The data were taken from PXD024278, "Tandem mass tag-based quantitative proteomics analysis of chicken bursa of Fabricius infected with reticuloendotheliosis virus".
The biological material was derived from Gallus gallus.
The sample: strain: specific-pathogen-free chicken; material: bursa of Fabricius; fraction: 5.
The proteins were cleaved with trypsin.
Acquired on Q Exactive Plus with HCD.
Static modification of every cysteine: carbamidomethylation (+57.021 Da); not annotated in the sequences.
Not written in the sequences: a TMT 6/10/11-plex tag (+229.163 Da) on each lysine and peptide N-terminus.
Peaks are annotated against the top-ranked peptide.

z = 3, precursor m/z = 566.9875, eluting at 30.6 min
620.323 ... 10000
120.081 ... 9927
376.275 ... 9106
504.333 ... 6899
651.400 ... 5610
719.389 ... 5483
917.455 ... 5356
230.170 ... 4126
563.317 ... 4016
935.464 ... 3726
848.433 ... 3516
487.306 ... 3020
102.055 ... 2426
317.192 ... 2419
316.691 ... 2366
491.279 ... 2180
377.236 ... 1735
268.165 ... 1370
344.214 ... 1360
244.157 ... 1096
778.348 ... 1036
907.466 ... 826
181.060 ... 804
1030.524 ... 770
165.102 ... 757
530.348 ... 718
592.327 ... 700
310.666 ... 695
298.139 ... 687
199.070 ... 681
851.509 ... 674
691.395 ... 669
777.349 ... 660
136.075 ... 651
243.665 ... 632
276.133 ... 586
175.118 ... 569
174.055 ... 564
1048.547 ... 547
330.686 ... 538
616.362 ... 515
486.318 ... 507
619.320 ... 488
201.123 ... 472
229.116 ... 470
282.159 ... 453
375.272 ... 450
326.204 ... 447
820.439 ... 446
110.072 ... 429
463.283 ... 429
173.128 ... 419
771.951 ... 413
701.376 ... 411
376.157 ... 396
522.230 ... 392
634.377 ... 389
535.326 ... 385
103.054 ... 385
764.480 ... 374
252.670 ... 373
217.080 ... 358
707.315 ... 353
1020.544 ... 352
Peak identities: 376.275 [y1], 504.333 [y2], 252.670 [y2^2], 651.400 [y3], 326.204 [y3^2], 764.480 [y4], 851.509 [y5], 344.214 [b1], 491.279 [b2], 620.323 [b3], 719.389 [b4], 848.433 [b5], 935.464 [b6], 1048.547 [b7], 487.306 [y2-NH3], 244.157 [y2-NH3^2], 634.377 [y3-NH3], 701.376 [b4-H2O], 917.455 [b6-H2O], 463.283 [a2], 592.327 [a3], 691.395 [a4], 820.439 [a5], 907.466 [a6], 173.128 [int. SL-CO], 199.070 [int. ES-H2O], 201.123 [int. SL], 217.080 [int. ES], 229.116 [int. EV], 276.133 [int. FQ], 102.055 [E immonium], 120.081 [F immonium], 230.170 [tag ion]
Match: NFEVESLFQK
Estimated confidence: almost certain, 99%
Modified residues: only the fixed ones | Monoisotopic mass: 1697.9394 Da | Share of listed intensity explained: 76% | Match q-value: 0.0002 | From protein: Mitogen-activated protein kinase kinase kinase 1 (MAP3K1, A0A8V0YIE3) | Protein positions: 253-262 | Protein's organism: Gallus gallus | Order not fixed by the main ion series: none